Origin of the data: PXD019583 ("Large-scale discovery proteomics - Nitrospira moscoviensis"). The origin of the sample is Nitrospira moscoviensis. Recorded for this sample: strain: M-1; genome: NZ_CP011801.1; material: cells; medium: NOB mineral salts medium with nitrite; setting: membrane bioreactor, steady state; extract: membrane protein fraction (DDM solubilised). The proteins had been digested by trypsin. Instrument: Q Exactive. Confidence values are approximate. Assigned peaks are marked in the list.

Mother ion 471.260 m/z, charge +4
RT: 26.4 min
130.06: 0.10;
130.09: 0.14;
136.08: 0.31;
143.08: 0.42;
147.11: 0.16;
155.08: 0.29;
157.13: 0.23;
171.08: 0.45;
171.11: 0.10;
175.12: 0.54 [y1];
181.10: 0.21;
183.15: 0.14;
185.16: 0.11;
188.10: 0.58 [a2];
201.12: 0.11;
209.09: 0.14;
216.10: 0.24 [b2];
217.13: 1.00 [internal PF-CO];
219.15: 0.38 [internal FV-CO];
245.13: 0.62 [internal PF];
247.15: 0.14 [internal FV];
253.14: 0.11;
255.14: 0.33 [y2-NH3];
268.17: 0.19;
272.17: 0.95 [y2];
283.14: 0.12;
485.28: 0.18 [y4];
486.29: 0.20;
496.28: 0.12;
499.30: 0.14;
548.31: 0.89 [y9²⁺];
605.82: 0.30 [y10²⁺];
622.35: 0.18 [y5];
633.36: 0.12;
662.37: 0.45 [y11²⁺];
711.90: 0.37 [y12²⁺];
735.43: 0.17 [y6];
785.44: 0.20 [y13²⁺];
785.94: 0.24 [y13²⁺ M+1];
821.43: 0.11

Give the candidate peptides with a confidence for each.
NTPFVLDGFRIHNVPR
Confidence: 99%
Close rivals: none in contention